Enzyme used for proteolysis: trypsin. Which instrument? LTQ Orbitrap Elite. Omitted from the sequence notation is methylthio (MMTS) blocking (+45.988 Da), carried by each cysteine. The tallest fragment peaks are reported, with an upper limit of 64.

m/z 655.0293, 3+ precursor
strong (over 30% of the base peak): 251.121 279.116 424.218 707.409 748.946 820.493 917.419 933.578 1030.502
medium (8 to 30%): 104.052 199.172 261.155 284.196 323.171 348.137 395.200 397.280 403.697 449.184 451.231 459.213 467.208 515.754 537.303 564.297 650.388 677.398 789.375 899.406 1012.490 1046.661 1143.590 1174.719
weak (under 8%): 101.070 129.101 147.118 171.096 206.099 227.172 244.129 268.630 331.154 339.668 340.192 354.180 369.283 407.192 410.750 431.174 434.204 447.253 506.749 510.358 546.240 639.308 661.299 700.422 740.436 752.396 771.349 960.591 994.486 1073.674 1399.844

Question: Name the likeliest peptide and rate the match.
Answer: MFSTPPQQLILGIIYNK (confidence 99%)

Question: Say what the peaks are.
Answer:
mz,ion
101.07,immonium Q
104.05,immonium M
129.10,y(1)-H2O
244.13,y(2)-NH3
251.12,a(2)
261.16,y(2)
279.12,b(2)
284.20,internal ILG
323.17,internal PPQ
348.14,b(3)-H2O
354.18,internal PQQ
397.28,internal LILG
407.19,y(3)-NH3
410.75,y(7)^2
424.22,y(3)
449.18,b(4)-H2O
451.23,internal PPQQ
537.30,y(4)
546.24,b(5)-H2O
650.39,y(5)
661.30,b(6)
677.40,internal PPQQLI
700.42,y(12)^2
707.41,y(6)
740.44,y(13)-NH3^2
748.95,y(13)^2
771.35,b(7)-H2O
820.49,y(7)
899.41,b(8)-H2O
917.42,b(8)
933.58,y(8)
1012.49,b(9)-H2O
1030.50,b(9)
1046.66,y(9)
1143.59,b(10)
1174.72,y(10)
1399.84,y(12)